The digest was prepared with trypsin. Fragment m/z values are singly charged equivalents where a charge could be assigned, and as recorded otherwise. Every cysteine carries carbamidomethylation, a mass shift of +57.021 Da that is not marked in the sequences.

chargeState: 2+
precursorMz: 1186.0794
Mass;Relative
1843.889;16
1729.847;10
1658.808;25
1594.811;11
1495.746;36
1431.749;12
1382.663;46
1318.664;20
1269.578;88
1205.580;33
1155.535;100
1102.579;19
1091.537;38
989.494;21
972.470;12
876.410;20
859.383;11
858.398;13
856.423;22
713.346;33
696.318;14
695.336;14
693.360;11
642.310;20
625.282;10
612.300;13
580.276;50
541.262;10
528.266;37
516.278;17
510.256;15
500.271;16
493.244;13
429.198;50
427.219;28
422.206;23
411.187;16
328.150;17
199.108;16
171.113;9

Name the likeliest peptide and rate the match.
{"TPTEVNAYLINPSDYISAM(ox)QK": "98%"}

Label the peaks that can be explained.
422.206 y3+
493.244 y4+
580.276 y5+
693.360 y6+
856.423 y7+
1155.535 y10+
1269.578 y11+
1382.663 y12+
1495.746 y13+
1658.808 y14+
1729.847 y15+
1843.889 y16+
199.108 b2+
429.198 b4+
528.266 b5+
642.310 b6+
713.346 b7+
876.410 b8+
989.494 b9+
1102.579 b10+
516.278 y5-CH4SO+
1091.537 y10-CH4SO+
1205.580 y11-CH4SO+
1318.664 y12-CH4SO+
1431.749 y13-CH4SO+
1594.811 y14-CH4SO+
411.187 b4-H2O+
510.256 b5-H2O+
625.282 b6-NH3+
695.336 b7-H2O+
696.318 b7-NH3+
858.398 b8-H2O+
859.383 b8-NH3+
972.470 b9-NH3+
171.113 a2+
500.271 a5+
328.150 internal PTE
427.219 internal PTEV
541.262 internal PTEVN
612.300 internal PTEVNA

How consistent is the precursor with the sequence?
Theory gives m/z 1186.0779; the error is then +1.2 ppm.

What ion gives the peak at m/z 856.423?
The peak at m/z 856.423 is y7+: the last 7 residues (YISAMQK), charge 1+.

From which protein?
E1 ubiquitin-activating enzyme (LOC104249942, A0A1U7Z1K3, Nicotiana sylvestris), residues 683 to 703; number of other genes with the same peptide: 3.

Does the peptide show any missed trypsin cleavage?
None present.